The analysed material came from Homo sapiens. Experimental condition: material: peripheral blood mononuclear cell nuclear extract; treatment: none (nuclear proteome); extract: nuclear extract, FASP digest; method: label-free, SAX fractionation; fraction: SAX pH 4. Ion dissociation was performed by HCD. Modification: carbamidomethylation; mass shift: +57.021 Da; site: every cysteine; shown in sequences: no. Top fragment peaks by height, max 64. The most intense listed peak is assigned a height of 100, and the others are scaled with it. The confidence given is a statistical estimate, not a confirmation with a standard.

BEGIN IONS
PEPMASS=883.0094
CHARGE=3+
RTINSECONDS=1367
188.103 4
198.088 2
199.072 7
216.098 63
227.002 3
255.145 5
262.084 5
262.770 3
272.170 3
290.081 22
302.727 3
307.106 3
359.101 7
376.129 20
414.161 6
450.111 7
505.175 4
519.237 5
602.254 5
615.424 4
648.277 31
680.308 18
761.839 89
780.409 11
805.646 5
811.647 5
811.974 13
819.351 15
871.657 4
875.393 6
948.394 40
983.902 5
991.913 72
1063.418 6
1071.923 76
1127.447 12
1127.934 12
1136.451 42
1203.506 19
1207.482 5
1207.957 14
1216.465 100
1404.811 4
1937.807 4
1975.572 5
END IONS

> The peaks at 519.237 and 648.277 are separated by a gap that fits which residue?
Gap: 129.040 | Match: glutamate (E) | Residue mass: 129.043

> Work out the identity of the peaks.
y19++ 1216.465
y12++ 761.839
y17++ 1071.923
y16++ 991.913
b2 216.098
y18++ 1136.451
y15++ 948.394
y5 648.277
internal CE 290.081
b3 376.129
y10 1203.506
y11++ 680.308
y13++ 819.351
y19-NH3++ 1207.957
y18-NH3++ 1127.934
y18-H2O++ 1127.447
b3-NH3 359.101
b2-NH3 199.072
internal CEC 450.111
y17-NH3++ 1063.418
y4 519.237
y10++ 602.254
internal CE-CO 262.084
y2-NH3 255.145
a2 188.103
b4 505.175
y2 272.170
b2-H2O 198.088

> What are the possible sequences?
SQCECSEEDYRPSQQDECSPR - 0.99

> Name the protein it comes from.
Integrin beta-3 (ITGB3, P05106), residues 495 to 515.

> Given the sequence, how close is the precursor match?
With a calculated m/z of 883.0078, the error comes to +1.8 ppm.

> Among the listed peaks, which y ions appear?
y2, y4, y5, y10, y11, y12, y13, y15, y16, y17, y18 and y19.

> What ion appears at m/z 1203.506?
The peak at m/z 1203.506 is y10: the last 10 residues (PSQQDECSPR), charge 1+.